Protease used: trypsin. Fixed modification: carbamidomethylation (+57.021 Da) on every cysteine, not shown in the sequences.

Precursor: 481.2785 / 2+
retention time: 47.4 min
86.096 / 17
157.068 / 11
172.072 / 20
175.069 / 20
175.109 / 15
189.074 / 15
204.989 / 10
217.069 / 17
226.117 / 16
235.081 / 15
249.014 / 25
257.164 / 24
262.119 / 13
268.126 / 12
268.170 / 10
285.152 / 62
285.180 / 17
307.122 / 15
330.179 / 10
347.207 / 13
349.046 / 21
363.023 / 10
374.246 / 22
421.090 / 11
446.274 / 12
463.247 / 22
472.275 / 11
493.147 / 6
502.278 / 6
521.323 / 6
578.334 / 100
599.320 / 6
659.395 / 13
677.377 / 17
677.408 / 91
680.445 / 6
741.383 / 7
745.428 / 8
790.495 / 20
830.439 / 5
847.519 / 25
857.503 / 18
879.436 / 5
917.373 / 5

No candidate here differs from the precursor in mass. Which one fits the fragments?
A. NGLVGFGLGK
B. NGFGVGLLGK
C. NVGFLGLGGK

NGLVGFGLGK, candidate A.

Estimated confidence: 99%
Peak labels:
immonium L/I 86.096
b(2) 172.072
a(3) 257.164
b(3)-NH3 268.126
b(3) 285.152
y(4) 374.246
precursor-H2O++ 472.275
y(5) 521.323
y(6) 578.334
y(7) 677.408
y(8) 790.495
y(9) 847.519